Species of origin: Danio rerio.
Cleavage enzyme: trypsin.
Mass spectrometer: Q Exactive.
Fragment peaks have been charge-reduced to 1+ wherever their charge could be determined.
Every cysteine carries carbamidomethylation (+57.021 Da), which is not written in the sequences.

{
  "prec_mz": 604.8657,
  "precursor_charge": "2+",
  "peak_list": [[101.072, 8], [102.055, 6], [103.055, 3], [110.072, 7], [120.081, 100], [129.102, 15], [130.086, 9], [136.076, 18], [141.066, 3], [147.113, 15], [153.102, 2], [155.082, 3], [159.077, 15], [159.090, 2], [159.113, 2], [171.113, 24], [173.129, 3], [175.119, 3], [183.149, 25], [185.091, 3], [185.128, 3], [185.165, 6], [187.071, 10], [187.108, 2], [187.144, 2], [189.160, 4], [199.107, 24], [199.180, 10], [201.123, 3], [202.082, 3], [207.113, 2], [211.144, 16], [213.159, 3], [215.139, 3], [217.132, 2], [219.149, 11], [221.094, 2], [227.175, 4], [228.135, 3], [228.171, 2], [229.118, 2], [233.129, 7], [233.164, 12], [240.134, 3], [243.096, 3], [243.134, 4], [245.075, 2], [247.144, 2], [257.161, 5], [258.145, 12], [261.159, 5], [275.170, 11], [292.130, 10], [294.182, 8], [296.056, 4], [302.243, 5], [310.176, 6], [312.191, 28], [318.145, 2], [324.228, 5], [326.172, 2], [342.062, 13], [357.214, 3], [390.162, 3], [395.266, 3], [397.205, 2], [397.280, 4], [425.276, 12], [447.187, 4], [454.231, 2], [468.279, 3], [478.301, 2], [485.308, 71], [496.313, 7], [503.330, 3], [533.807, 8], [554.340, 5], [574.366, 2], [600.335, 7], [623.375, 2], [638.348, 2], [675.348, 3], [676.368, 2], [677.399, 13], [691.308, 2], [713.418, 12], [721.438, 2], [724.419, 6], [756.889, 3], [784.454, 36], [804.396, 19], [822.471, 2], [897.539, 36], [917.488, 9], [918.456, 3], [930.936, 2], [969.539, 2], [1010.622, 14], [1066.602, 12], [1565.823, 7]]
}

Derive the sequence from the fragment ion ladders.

Taking the precursor at m/z 604.8657 with its charge of 2+, we get a neutral mass of 1207.717 Da.

From a start of water plus a proton (19.018), the y ions read from the C-terminal end:
y1 147.113: +128.095 = K
y2 275.170: +128.057 = Q
y4 485.308: +210.138 = a gap that could be L/I + P
y5 600.335: +115.027 = D
y6 713.418: +113.083 = L/I
y7 784.454: +71.036 = A
y8 897.539: +113.085 = L/I
y9 1010.622: +113.083 = L/I
Interval from the last y ion to the full peptide (MH+): 198.10 = a gap that could be P + T

b series (read from the N-terminus; start 1.007, a proton):
b2 199.107: +198.100 = a gap that could be P + T
b3 312.191: +113.084 = L/I
b4 425.276: +113.085 = L/I
b5 496.313: +71.037 = A
b7 724.419: +228.106 = a gap that could be D + L/I, or E + V, or M + P

Partial sequence: (198.100 Da)LLALD(210.138 Da)QK. L stands for leucine or isoleucine, which have the same mass.

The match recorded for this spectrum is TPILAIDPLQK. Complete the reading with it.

198.100 Da is TP, whose residues add up to 198.100.
210.138 Da is PL, whose residues add up to 210.137.
Its calculated mass is 1207.718 Da, and the precursor gives 1207.717.

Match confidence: 99%
Annotated peaks:
147.11	y1
275.17	y2
485.31	y4
600.34	y5
713.42	y6
357.21	y6^2
784.45	y7
897.54	y8
1010.62	y9
554.34	y10^2
199.11	b2
312.19	b3
425.28	b4
496.31	b5
724.42	b7
129.10	y1-18
130.09	y1-17
257.16	y2-18
258.15	y2-17
468.28	y4-17
294.18	b3-18
478.30	b5-18
171.11	a2
397.28	a4
324.23	int PIL
326.17	int IDP
395.27	int PILA
397.21	int AIDP
454.23	int DPLQ
623.38	int PILAID
101.07	Imm-Q